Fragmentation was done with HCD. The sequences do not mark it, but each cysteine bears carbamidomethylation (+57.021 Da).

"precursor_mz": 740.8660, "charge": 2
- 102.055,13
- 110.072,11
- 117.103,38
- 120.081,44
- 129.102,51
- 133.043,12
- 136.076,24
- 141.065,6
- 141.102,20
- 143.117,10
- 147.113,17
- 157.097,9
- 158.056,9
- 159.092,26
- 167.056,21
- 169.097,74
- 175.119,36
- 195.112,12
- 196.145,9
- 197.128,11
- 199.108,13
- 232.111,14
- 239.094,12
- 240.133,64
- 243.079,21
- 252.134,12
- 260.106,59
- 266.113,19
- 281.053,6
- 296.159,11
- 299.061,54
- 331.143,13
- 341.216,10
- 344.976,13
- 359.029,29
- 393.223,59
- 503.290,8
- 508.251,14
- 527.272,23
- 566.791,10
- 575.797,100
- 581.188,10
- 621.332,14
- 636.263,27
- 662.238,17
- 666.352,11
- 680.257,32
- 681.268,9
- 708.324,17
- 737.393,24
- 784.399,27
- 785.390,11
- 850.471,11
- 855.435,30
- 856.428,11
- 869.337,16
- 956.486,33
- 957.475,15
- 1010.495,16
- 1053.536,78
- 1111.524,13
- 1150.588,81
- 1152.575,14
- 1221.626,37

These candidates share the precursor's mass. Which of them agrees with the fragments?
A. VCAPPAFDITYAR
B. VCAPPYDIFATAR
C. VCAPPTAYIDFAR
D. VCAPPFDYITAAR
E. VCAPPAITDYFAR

C, which is VCAPPTAYIDFAR. Matching b and y ions: 9 for A, 9 for B, 14 for C, 9 for D and 10 for E.

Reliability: very high, 99%
Assigned peaks: 120.081 immonium F, 133.043 immonium C(cam), 136.076 immonium Y, 141.102 int AP-CO, 169.097 int AP, 175.119 y1, 195.112 int PP, 199.108 int PT, 232.111 a2, 260.106 b2, 296.159 int PPT, 331.143 b3, 393.223 y3, 508.251 y4, 527.272 y9++, 566.791 y10-H2O++, 575.797 y10++, 621.332 y5, 784.399 y6, 855.435 y7, 956.486 y8, 1053.536 y9, 1150.588 y10, 1221.626 y11